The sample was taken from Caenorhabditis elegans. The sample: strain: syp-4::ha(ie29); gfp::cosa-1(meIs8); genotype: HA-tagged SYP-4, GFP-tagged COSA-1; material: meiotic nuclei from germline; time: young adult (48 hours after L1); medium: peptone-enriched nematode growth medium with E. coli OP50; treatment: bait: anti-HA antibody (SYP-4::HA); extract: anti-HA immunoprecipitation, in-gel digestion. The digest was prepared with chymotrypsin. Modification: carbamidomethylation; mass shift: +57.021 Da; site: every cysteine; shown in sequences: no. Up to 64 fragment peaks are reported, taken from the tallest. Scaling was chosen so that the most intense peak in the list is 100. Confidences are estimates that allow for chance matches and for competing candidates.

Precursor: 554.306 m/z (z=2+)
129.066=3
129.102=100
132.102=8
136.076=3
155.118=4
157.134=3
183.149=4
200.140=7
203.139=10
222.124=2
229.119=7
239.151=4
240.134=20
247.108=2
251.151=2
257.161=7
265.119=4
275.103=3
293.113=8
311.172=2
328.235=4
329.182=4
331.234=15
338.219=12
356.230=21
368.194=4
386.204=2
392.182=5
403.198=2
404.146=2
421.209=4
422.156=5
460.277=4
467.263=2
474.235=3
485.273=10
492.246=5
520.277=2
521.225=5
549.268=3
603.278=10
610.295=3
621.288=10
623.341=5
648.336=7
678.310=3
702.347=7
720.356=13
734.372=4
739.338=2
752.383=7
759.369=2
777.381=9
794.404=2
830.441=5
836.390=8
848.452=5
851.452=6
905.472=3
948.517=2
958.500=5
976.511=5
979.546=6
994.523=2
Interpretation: GAKVEYEKAL
How sure: 0.99
Theoretical neutral mass: 1106.5972 Da; Cleavages seen: 8 of 9; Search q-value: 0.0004; Organism: Caenorhabditis elegans; Precursor neutral mass: 1106.597 Da; Specificity: one end was not made by the enzyme; Residues the ladder does not order: G1-A2
Annotated peaks:
129.066=3 b2
129.102=100 ?
132.102=8 y1
136.076=3 Y immonium
155.118=4 ?
157.134=3 ?
183.149=4 ?
200.140=7 ?
203.139=10 y2
222.124=2 ?
229.119=7 ?
239.151=4 b3-H2O
240.134=20 b3-NH3
247.108=2 ?
251.151=2 ?
257.161=7 b3
265.119=4 ?
275.103=3 ?
293.113=8 ?
311.172=2 int EKA-H2O
328.235=4 a4
329.182=4 int EKA
331.234=15 y3
338.219=12 b4-H2O
356.230=21 b4
368.194=4 ?
386.204=2 ?
392.182=5 int VEY
403.198=2 int YEK-H2O
404.146=2 int EYE-H2O
421.209=4 int YEK
422.156=5 int EYE
460.277=4 y4
467.263=2 b5-H2O
474.235=3 ?
485.273=10 b5
492.246=5 int YEKA
520.277=2 int KVEY
521.225=5 int VEYE
549.268=3 ?
603.278=10 ?
610.295=3 ?
621.288=10 ?
623.341=5 y5
648.336=7 b6
678.310=3 ?
702.347=7 ?
720.356=13 ?
734.372=4 y6-H2O
739.338=2 ?
752.383=7 y6
759.369=2 b7-H2O
777.381=9 b7
794.404=2 ?
830.441=5 ?
836.390=8 ?
848.452=5 ?
851.452=6 y7
905.472=3 b8
948.517=2 a9
958.500=5 b9-H2O
976.511=5 b9
979.546=6 y8
994.523=2 ?